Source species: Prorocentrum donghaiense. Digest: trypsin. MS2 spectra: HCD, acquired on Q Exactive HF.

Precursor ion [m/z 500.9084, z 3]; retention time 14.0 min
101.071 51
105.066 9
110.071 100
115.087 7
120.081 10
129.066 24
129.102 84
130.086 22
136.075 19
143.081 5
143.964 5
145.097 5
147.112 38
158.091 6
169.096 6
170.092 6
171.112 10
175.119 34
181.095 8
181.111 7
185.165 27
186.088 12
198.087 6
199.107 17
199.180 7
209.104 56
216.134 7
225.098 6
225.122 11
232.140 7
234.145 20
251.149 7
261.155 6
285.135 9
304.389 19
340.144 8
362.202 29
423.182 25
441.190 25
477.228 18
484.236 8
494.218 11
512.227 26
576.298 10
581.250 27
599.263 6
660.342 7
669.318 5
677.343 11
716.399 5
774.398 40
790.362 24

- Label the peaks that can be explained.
  101.071 is immonium Q, 110.071 is immonium H, 129.066 is GA internal, 129.102 is y1-H2O+, 130.086 is y1-NH3+, 147.112 is y1+, 171.112 is PT-CO internal, 181.095 is PT-H2O internal, 181.111 is a2+, 199.107 is PT internal, 209.104 is b2+, 216.134 is y2-H2O+, 234.145 is y2+, 340.144 is b3+, 362.202 is y4+, 423.182 is b4-H2O+, 441.190 is b4+, 477.228 is y5+, 484.236 is a5+, 494.218 is b5-H2O+, 512.227 is b5+, 576.298 is y6+, 581.250 is b6-H2O+, 599.263 is b6+, 677.343 is y7+, 774.398 is y8+

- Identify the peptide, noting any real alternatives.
  HAMTASQPTVDGASK
How sure: firm, 99%
Next best: none in contention